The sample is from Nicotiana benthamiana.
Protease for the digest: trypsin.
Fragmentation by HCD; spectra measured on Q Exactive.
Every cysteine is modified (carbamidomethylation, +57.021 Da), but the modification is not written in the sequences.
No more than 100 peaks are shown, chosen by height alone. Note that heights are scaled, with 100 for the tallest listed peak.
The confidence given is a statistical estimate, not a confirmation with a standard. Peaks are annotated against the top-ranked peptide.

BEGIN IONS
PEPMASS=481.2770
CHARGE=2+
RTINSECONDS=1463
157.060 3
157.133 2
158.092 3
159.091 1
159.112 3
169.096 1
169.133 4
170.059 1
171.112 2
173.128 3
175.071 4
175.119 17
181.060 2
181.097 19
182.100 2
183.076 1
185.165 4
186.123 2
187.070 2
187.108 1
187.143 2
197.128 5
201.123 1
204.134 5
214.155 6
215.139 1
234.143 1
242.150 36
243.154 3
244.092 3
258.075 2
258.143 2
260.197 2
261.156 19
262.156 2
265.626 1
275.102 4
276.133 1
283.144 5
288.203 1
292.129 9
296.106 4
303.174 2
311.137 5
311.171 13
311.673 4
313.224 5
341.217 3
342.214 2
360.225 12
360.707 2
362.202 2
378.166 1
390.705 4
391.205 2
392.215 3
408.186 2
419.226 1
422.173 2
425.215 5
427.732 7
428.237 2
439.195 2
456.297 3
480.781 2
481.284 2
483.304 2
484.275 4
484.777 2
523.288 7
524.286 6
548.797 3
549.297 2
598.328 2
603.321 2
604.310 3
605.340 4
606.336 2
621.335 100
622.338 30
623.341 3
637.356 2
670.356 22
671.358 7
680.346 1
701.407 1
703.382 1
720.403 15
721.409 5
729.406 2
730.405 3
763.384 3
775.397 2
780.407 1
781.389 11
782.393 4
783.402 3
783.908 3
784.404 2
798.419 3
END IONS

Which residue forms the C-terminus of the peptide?
Arginine (R)

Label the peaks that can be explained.
y1 175.119; y3 425.215; y5 621.335; y5 2+ 311.171; y6 720.403; y6 2+ 360.707; b3 242.150; b4 341.217; y1-NH3 158.092; y3-NH3 408.186; y5-H2O 603.321; y5-NH3 604.310; y6-NH3 703.382; a3 214.155; a4 313.224; internal VS-CO 159.112; internal VS-H2O 169.096; internal VP-CO 169.133; internal GI 171.112; internal VS 187.108; internal VP 197.128; b3 isotope 243.154; y5 2+ isotope 311.673; y5 isotope 622.338; y5 2nd isotope 623.341; y6 isotope 721.409

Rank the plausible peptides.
{"AGIVPVSYR": "confident"}

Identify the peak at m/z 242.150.
m/z 242.150 is b3: the first 3 residues (AGI), charge 1+.

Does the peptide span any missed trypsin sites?
No missed cleavages.